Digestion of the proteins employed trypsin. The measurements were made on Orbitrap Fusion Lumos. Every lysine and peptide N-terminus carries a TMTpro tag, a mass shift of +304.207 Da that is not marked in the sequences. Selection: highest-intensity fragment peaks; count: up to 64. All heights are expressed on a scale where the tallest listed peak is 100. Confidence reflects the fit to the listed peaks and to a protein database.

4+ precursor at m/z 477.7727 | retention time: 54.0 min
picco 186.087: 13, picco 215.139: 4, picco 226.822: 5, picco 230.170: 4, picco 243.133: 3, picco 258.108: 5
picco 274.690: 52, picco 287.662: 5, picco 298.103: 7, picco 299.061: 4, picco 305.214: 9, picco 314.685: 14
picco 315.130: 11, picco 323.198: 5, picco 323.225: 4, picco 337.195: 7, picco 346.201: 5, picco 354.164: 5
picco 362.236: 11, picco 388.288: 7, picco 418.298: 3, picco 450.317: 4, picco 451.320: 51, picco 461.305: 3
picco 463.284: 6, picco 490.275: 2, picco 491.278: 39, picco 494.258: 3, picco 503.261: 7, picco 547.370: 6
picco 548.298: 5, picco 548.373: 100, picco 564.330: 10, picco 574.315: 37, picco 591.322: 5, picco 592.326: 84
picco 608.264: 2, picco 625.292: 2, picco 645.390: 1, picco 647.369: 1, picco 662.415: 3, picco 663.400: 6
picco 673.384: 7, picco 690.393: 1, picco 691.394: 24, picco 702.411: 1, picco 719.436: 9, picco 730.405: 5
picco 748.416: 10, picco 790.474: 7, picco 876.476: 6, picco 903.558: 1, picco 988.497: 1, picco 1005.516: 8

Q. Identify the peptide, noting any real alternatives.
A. GETVGQELAGNPK - near certain

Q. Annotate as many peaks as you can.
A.
* 548.373 = y2
* 592.326 = b3
* 274.690 = y2++
* 451.320 = y1
* 491.278 = b2
* 574.315 = b3-H2O
* 691.394 = b4
* 186.087 = GQ internal
* 362.236 = b1
* 315.130 = GQE internal
* 564.330 = a3
* 748.416 = b5
* 719.436 = y4
* 305.214 = tag ion
* 1005.516 = b7
* 790.474 = y5
* 673.384 = b4-H2O
* 663.400 = a4
* 463.284 = a2
* 876.476 = b6
* 258.108 = QE internal
* 323.198 = y3-NH3++
* 730.405 = b5-H2O
* 215.139 = EL-CO internal
* 662.415 = y3
* 243.133 = EL internal
* 645.390 = y3-NH3
* 988.497 = b7-NH3
* 702.411 = y4-NH3
* 903.558 = y6